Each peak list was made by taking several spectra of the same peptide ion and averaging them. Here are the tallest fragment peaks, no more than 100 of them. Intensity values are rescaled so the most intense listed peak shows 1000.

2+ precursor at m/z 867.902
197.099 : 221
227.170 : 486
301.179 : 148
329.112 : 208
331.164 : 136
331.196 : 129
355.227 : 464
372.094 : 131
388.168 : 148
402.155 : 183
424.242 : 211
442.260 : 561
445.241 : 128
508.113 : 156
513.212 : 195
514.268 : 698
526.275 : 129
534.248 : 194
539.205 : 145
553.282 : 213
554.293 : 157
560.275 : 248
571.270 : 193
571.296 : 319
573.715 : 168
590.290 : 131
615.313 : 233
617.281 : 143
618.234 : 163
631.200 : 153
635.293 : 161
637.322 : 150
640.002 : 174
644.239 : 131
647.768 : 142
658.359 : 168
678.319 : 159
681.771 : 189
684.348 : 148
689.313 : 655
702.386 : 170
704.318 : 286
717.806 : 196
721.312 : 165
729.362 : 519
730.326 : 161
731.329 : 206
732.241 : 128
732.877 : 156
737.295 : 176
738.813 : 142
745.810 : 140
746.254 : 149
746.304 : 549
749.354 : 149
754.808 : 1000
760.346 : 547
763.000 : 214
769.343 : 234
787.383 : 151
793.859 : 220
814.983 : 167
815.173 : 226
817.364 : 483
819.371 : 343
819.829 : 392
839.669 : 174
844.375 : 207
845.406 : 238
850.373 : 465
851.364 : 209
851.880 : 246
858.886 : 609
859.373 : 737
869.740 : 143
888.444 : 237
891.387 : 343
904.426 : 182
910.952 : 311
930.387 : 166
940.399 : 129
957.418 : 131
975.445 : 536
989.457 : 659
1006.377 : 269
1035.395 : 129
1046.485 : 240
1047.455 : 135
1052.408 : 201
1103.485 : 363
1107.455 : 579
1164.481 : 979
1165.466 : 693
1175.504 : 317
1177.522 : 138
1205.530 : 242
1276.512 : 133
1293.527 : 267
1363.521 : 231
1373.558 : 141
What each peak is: 331.196 (y3); 445.241 (y4); 560.275 (y5); 689.313 (y6); 760.346 (y7); 891.387 (y8); 1107.455 (y10); 1164.481 (y11); 1293.527 (y12); 754.808 (y14²⁺); 227.170 (b2); 355.227 (b3); 442.260 (b4); 571.296 (b5); 729.362 (b7); 844.375 (b8); 975.445 (b9); 1046.485 (b10); 1175.504 (b11); 1276.512 (y12-NH3); 1363.521 (y13-NH3); 681.771 (y13-H2O²⁺); 745.810 (y14-H2O²⁺); 746.304 (y14-NH3²⁺); 424.242 (b4-H2O); 553.282 (b5-H2O); 957.418 (b9-H2O); 858.886 (parent-H2O²⁺); 859.373 (parent-NH3²⁺); 402.155 (internal-QSEG); 554.293 (b5-H2O M+1); 1165.466 (y11 M+1)
Hits: {"IIQSEGTDMAEDNVGR": "99%"}
Elemental formula: C69H115N21O29S
Matched intensity: 47%
Bond coverage: 12 of 15

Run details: organism=Zea mays. Tandem mass spectra were obtained by CID.